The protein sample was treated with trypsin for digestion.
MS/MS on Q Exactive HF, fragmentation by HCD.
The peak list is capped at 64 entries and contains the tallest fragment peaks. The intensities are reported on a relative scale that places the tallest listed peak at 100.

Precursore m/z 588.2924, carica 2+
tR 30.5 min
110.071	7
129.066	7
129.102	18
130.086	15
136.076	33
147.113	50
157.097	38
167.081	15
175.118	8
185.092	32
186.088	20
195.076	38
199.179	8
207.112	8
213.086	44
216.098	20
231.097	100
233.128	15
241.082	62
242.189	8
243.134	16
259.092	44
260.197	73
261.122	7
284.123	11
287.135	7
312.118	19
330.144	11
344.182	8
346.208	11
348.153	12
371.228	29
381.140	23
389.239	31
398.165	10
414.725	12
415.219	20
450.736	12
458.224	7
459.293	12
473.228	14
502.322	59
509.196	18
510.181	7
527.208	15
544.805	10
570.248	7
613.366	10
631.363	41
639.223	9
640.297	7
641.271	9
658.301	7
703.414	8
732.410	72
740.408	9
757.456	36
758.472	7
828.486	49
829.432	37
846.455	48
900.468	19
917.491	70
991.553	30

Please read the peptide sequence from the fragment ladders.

The precursor's neutral mass is 1174.570 Da, given m/z 588.2924 and charge 2+.

Start at 19.018 (water plus a proton) and follow the y series from the C-terminus:
y1 147.113: +128.095 = K
y2 260.197: +113.084 = L/I
y3 389.239: +129.042 = E
y4 502.322: +113.083 = L/I
y5 631.363: +129.041 = E
y6 732.410: +101.047 = T
y7 846.455: +114.045 = N
y8 917.491: +71.036 = A
Step from the final y ion to the whole peptide (MH+): 258.09 = maybe E + E

From these steps alone: [gap 258.09]ANTELELK. Each L may be isoleucine.

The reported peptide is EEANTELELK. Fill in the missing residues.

Gap 258.09 -> EE (258.085)
Whole peptide: calculated 1174.572 Da, measured 1174.570.

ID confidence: almost certain
Annotated peaks:
| m/z | ion |
|---|---|
| 129.102 | y1-H2O |
| 130.086 | y1-NH3 |
| 147.113 | y1 |
| 186.088 | int(AN) |
| 216.098 | int(NT) |
| 231.097 | a2 |
| 241.082 | b2-H2O |
| 243.134 | int(EL) |
| 259.092 | b2 |
| 260.197 | y2 |
| 287.135 | int(ANT) |
| 312.118 | b3-H2O |
| 344.182 | int(TEL) |
| 371.228 | y3-H2O |
| 389.239 | y3 |
| 414.725 | y7-H2O^2 |
| 415.219 | y7-NH3^2 |
| 450.736 | y8-NH3^2 |
| 458.224 | int(NTEL) |
| 502.322 | y4 |
| 527.208 | b5-H2O |
| 631.363 | y5 |
| 732.410 | y6 |
| 829.432 | y7-NH3 |
| 846.455 | y7 |
| 900.468 | y8-NH3 |
| 917.491 | y8 |